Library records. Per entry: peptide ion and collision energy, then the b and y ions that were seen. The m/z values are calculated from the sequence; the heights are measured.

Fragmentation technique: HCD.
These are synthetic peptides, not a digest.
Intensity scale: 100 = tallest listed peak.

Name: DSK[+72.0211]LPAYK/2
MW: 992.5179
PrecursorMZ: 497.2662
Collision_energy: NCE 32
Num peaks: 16
147.11 47 y1
203.07 12 b2
307.16 1 b5++
310.18 34 y2
342.68 1 b6++
381.21 13 y3
396.24 11 y6++
403.18 36 b3
439.75 6 y7++
478.27 100 y4
516.27 4 b4
591.35 43 y5
684.36 1 b6
791.47 15 y6
847.42 1 b7
878.50 1 y7

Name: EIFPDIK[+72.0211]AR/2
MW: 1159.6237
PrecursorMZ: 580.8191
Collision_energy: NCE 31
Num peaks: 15
175.12 44 y1
243.13 41 b2
246.16 10 y2
337.70 1 y5++
386.22 56 y6++
390.20 3 b3
446.27 18 y3
458.24 2 b7++
459.76 17 y7++
487.26 1 b4
559.36 29 y4
674.38 23 y5
771.44 100 y6
918.50 24 y7
986.52 1 b8

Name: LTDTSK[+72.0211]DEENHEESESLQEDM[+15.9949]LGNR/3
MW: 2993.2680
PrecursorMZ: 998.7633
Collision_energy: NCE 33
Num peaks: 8
175.12 38 y1
215.14 100 b2
346.18 57 y3
606.30 49 y5
721.33 59 y6
850.37 95 y7
978.43 79 y8
1178.55 53 y10